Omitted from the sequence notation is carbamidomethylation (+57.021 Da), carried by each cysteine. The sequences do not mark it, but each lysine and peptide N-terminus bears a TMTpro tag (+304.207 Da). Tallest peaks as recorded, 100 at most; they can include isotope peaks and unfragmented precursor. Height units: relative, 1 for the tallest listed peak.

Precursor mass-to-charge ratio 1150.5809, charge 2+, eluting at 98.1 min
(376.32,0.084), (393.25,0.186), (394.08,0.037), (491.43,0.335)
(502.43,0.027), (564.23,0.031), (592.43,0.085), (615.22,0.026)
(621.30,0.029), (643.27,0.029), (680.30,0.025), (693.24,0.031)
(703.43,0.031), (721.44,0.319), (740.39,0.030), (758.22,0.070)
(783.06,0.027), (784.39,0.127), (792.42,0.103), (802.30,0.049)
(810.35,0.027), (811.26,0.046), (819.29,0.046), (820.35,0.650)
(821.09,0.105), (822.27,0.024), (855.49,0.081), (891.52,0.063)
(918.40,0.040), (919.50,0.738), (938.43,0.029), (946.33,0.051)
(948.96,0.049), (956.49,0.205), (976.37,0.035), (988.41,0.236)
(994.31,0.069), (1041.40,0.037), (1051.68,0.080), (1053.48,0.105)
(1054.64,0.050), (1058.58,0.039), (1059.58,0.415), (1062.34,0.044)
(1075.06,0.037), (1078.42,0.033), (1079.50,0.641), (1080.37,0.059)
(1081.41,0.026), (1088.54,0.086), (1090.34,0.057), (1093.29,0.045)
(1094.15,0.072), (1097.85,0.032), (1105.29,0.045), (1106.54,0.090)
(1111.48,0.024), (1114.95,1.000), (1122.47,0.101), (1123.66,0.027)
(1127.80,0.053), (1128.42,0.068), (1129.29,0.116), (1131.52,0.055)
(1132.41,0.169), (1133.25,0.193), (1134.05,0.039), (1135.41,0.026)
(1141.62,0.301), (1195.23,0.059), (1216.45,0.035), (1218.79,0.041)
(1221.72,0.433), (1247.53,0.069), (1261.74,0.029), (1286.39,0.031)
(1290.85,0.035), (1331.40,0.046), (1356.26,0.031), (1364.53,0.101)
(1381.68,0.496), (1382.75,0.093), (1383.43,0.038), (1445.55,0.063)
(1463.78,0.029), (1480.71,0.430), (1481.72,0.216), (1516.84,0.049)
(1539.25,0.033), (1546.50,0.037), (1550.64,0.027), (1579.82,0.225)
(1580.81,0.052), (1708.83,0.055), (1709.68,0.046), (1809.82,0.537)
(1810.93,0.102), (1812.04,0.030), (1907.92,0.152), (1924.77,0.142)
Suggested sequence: ADTEVVCAPPTAYIDFAR [98%]
Chemical formula: C96[13C]7H159N23[15N]2O32S
Matched intensity: 65%
Backbone bonds with an ion: 13 of 17
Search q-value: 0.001
From protein: Triosephosphate isomerase (TPI1, P60174)
Protein's organism: Homo sapiens
Termini: one end was not made by the enzyme
Ion assignments: 393.25: y3, 621.30: y5, 784.39: y6, 855.49: y7, 956.49: y8, 1053.48: y9, 1221.72: y11, 1381.68: y12, 1480.71: y13, 1579.82: y14, 1708.83: y15, 1809.82: y16, 1924.77: y17, 376.32: b1, 491.43: b2, 592.43: b3, 721.44: b4, 820.35: b5, 919.50: b6, 1079.50: b7, 1247.53: b9, 1516.84: b12, 1907.92: b15, 938.43: y8-H2O, 1364.53: y12-NH3, 1463.78: y13-NH3, 703.43: b4-H2O, 1132.41: b8-H2O, 564.23: a3, 792.42: a5, 891.52: a6, 1051.68: a7, 1122.47: a8, 1141.62: prec-H2O^2, 394.08: y3 13C, 1054.64: y9 13C, 1080.37: b7 13C, 1382.75: y12 13C, 1481.72: y13 13C, 1580.81: y14 13C, 1709.68: y15 13C, 1810.93: y16 13C

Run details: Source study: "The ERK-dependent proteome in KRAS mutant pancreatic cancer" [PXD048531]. Taxonomy: Homo sapiens. Urea lysis, reduction/alkylation, LysC/trypsin digestion, TMTpro 16-plex labelling, high-pH RP fractionation (24 proteome fractions; Fe-NTA then TiO2 phosphoenrichment), nanoLC C18 120 min on Orbitrap Fusion Lumos, SPS-MS3 for proteome, HCD MS2 for phosphoproteome. Sample conditions: material: cultured cells; health: pancreatic ductal adenocarcinoma (KRAS mutant); extract: total peptides (global proteome); multiplexed conditions: SCH772984 1 uM vs vehicle (DMSO), 1 h and 24 h; fraction: 16. Proteins were digested with trypsin. Acquisition details: instrument Orbitrap Fusion Lumos, fragmentation CID. Low-resolution MS/MS; allow 0.5 m/z on fragment masses.